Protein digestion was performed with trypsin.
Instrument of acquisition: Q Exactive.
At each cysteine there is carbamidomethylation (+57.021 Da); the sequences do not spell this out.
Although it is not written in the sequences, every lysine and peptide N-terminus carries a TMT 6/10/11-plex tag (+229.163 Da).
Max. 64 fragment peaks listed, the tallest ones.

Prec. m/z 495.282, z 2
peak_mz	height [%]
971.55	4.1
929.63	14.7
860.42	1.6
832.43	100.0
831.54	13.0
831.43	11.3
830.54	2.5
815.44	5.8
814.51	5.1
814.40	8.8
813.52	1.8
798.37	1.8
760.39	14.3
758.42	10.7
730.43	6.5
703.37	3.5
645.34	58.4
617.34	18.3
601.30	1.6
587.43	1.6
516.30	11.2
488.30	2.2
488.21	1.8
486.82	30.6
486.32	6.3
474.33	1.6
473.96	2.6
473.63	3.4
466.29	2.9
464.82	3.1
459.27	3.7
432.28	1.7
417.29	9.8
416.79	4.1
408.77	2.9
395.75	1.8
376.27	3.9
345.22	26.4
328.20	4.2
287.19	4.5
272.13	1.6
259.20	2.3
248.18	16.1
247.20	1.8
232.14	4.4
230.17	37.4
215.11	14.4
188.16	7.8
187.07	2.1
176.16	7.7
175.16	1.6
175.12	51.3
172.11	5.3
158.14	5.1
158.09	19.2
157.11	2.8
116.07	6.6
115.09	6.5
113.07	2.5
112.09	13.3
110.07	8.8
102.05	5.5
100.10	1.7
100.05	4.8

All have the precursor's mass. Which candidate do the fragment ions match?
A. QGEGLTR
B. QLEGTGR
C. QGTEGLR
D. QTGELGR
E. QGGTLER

D; QTGELGR.

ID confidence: probable
Peak assignments: imm(E) (102.05); imm(R-NH3) (112.09); y(1)-H2O (157.11); y(1)-NH3 (158.09); y(1) (175.12); y(2)-NH3 (215.11); cleaved tag (230.17); y(2) (232.14); y(3)-NH3 (328.20); y(3) (345.22); b(2) (459.27); a(3) (488.30); b(3) (516.30); a(4) (617.34); b(4) (645.34); a(5) (730.43); b(5) (758.42); b(6) (815.44)